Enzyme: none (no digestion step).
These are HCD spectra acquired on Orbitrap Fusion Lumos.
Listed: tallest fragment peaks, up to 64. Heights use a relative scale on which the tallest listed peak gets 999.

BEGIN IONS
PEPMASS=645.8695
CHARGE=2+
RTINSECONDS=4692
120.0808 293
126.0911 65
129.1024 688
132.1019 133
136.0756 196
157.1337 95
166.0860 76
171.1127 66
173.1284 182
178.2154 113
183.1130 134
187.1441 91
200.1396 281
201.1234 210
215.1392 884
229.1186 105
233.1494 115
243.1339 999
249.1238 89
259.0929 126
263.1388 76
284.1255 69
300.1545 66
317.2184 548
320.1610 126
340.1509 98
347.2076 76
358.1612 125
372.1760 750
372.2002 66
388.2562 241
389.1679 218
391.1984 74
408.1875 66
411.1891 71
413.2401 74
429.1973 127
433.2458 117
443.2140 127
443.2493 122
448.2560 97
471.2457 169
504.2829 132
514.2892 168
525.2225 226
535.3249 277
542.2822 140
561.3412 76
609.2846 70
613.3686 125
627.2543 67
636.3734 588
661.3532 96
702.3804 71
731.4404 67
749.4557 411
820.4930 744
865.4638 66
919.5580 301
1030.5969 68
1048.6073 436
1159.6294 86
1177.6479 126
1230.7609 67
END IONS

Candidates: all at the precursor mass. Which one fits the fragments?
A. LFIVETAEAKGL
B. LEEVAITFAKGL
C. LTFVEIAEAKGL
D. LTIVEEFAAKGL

Option B.

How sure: 99%
Peak labels: 120.0808 (F immonium); 132.1019 (y1); 171.1127 (y2-H2O); 200.1396 (int. AK); 201.1234 (int. EV-CO); 215.1392 (a2); 229.1186 (int. EV); 243.1339 (b2); 249.1238 (int. TF); 259.0929 (int. EE); 300.1545 (int. EVA); 317.2184 (y3); 320.1610 (int. TFA); 340.1509 (int. EEV-H2O); 347.2076 (int. FAK); 358.1612 (int. EEV); 372.1760 (b3); 388.2562 (y4); 413.2401 (int. EVAI); 429.1973 (int. EEVA); 433.2458 (int. AITF); 443.2493 (a4); 448.2560 (int. TFAK); 471.2457 (b4); 514.2892 (a5); 535.3249 (y5); 542.2822 (b5); 636.3734 (y6); 731.4404 (y7-H2O); 749.4557 (y7); 820.4930 (y8); 919.5580 (y9); 1030.5969 (y10-H2O); 1048.6073 (y10); 1159.6294 (b11); 1177.6479 (y11)